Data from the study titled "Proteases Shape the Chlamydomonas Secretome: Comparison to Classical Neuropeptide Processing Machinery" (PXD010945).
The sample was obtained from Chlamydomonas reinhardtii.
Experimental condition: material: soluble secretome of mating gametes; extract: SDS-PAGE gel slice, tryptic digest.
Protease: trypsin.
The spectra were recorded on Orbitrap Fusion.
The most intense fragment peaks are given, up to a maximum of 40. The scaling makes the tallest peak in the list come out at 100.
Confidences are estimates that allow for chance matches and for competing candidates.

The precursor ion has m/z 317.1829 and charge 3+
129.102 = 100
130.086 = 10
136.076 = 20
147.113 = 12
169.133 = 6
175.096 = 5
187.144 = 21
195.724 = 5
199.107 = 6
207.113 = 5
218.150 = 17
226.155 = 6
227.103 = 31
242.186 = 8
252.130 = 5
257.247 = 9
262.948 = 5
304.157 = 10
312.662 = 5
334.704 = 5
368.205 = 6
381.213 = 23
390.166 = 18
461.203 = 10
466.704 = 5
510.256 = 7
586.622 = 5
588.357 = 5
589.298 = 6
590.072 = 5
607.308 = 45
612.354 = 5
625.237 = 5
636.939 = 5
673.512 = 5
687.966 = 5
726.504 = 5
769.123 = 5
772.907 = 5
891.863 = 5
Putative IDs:
- TLKPEYAK - 0.99
Modifications: none | Theoretical neutral mass: 948.5280 Da | Bond coverage: 6 of 7 | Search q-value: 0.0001 | Organism: Chlamydomonas reinhardtii | Neutral mass: 948.527 Da
Marked peaks:
129.102 → y1-H2O
607.308 → y5
381.213 → y3
187.144 → a2
136.076 → immonium Y
390.166 → internal PEY
218.150 → y2
147.113 → y1
461.203 → internal PEYA
130.086 → y1-NH3
304.157 → y5^2
510.256 → y4
589.298 → y5-H2O
368.205 → y6^2